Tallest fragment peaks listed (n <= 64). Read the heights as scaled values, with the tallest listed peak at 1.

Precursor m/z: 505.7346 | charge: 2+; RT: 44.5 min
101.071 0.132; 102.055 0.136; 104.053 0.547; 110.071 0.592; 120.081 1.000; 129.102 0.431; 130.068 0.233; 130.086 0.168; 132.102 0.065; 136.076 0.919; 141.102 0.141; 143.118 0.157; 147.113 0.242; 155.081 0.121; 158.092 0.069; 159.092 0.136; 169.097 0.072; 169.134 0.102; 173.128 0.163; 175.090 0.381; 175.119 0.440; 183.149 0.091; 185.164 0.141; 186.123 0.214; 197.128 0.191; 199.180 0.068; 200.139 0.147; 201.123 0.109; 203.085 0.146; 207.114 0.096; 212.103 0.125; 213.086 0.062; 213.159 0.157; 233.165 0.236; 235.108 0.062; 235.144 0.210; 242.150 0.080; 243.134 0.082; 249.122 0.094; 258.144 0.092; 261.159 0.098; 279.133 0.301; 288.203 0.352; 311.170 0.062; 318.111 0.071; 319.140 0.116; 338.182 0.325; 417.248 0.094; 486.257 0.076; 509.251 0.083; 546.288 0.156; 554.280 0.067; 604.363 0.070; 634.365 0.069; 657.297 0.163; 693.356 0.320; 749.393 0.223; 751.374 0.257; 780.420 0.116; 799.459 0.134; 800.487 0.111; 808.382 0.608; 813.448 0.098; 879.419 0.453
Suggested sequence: MADFEELR
Posterior probability: 99%
PTMs: none; Formula: C43H67N11O15S; Calculated mass: 1009.4539 Da; Explained intensity: 37%; Observed mass: 1009.455 Da; Residues the ladder does not order: none
What each peak is:
| m/z | ion |
|---|---|
| 102.055 | Imm-E |
| 104.053 | Imm-M |
| 120.081 | Imm-F |
| 158.092 | y1-NH3 |
| 175.090 | a2 |
| 175.119 | y1 |
| 203.085 | b2 |
| 288.203 | y2 |
| 318.111 | b3 |
| 417.248 | y3 |
| 546.288 | y4 |
| 693.356 | y5 |
| 808.382 | y6 |
| 879.419 | y7 |

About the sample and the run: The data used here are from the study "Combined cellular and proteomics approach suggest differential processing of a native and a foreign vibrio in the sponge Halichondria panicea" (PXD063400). The sample: organism: Halichondria panicea; material: dissociated sponge cells. The digesting enzyme was trypsin. These are HCD spectra acquired on Q Exactive Plus.